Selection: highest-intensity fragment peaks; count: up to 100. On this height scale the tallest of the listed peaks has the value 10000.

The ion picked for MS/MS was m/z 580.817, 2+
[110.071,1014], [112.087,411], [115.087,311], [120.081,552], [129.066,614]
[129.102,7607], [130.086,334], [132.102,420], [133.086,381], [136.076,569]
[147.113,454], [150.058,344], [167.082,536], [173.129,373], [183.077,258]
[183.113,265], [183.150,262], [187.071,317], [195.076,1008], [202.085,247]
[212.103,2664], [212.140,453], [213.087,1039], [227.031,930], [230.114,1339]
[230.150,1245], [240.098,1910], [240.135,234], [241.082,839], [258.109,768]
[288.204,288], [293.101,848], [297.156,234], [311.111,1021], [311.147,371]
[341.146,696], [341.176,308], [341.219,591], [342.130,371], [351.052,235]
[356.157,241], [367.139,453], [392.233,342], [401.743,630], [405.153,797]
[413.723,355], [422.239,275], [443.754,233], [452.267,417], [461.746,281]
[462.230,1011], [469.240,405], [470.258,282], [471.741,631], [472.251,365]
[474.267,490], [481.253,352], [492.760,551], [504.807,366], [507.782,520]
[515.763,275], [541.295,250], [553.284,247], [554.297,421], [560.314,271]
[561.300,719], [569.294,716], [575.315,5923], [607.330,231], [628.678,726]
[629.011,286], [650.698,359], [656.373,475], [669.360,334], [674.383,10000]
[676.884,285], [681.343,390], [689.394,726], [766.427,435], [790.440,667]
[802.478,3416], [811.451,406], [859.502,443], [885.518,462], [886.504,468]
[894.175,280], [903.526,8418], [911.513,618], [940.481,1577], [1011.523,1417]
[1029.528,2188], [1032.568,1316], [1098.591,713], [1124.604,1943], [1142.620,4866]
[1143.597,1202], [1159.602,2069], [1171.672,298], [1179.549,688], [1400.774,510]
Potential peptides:
  QETKVTRDAL	99%
Explained intensity: 50%; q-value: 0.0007; Protein match: DNA-(apurinic or apyrimidinic site) endonuclease 2 (APEX2, Q9UBZ4); Protein positions: 47-56; Precursor neutral mass: 1159.619 Da; Residues whose order the peaks leave open: D8-A9
Assignments:
m/z 112.087: imm. R-NH3
m/z 132.102: y1
m/z 187.071: int DA
m/z 212.140: int TK-H2O
m/z 230.114: a2
m/z 230.150: int TK
m/z 240.098: b2-H2O
m/z 241.082: b2-NH3
m/z 258.109: b2
m/z 341.146: b3-H2O
m/z 342.130: b3-NH3
m/z 401.743: y7 2+
m/z 413.723: b7-NH3 2+
m/z 422.239: b7 2+
m/z 443.754: y8-NH3 2+
m/z 452.267: y8 2+
m/z 469.240: b4-H2O
m/z 472.251: int VTRD
m/z 474.267: y4
m/z 507.782: y9-H2O 2+
m/z 569.294: b5-NH3
m/z 575.315: y5
m/z 656.373: y6-H2O
m/z 669.360: b6-H2O
m/z 674.383: y6
m/z 802.478: y7
m/z 885.518: y8-H2O
m/z 886.504: y8-NH3
m/z 903.526: y8
m/z 940.481: b8-H2O
m/z 1011.523: b9-H2O
m/z 1029.528: b9
m/z 1032.568: y9

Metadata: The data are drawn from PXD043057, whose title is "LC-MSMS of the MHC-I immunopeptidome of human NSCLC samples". Taxon: Homo sapiens. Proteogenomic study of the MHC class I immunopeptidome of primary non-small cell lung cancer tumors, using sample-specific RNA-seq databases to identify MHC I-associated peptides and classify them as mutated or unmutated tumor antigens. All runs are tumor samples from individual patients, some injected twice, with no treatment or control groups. Sample conditions: material: lung tumor tissue; clinical group: non-small cell lung carcinoma; extract: MHC class I immunoprecipitation (W6/32), eluted peptides. Protease digestion: not performed. Instrument: orbitrap.